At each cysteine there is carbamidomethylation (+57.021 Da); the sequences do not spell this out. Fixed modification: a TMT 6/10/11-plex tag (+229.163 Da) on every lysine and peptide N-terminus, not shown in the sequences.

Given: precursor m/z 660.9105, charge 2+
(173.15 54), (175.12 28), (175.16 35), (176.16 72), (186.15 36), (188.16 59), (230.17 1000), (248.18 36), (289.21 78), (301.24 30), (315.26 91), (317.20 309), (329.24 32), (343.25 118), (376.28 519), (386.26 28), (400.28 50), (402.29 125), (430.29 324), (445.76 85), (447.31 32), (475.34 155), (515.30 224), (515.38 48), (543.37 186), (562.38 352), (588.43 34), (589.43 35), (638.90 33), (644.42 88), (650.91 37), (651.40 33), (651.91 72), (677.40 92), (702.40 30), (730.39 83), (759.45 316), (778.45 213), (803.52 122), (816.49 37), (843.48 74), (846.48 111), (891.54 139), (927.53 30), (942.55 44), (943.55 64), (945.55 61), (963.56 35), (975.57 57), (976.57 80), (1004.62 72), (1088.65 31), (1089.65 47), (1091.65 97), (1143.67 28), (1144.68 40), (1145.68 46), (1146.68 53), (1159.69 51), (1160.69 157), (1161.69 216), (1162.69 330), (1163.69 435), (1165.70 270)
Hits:
#1 SIITDSVK (confidence 99%)
Molecular formula: C53[13C]8H107N11[15N]2O18 | Calculated mass: 1319.8066 Da | Error: -0.1 ppm | Explained intensity: 54% | From protein: Importin 9 (Ipo9, D4A857) | Residues: 459-466 | Species: Rattus norvegicus
What each peak is: [(376.28, "y1 +K"), (475.34, "y2 +V"), (562.38, "y3 +S"), (677.40, "y4 +D"), (778.45, "y5 +T"), (891.54, "y6 +I"), (1004.62, "y7 +I"), (317.20, "b1 +S"), (430.29, "b2 +I"), (543.37, "b3 +I"), (644.42, "b4 +T"), (759.45, "b5 +D"), (846.48, "b6 +S"), (945.55, "b7 +V"), (927.53, "b7-H2O"), (289.21, "a1"), (402.29, "a2"), (515.38, "a3"), (651.91, "precursor-H2O^2"), (230.17, "whole tag")]

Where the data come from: Species of origin: Rattus norvegicus. The study asks how glucose stimulation changes protein phosphorylation and kinase activity over time in insulin-secreting rat beta-cells. INS-1E cells were exposed to high glucose (16.7 mM) or kept at low glucose (2.5 mM) for 5, 30 and 60 min. Samples were TMT10plex-multiplexed, so each run holds several conditions, and both phospho-enriched and non-enriched fractions were analysed. Experimental condition: strain: INS-1E; material: cell lysate; medium: Krebs-Ringer bicarbonate HEPES buffer; multiplexed conditions: high glucose 16.7 mM and low glucose 2.5 mM at 5, 30 and 60 min. Cleaved with trypsin. Spectra from LTQ Orbitrap Elite.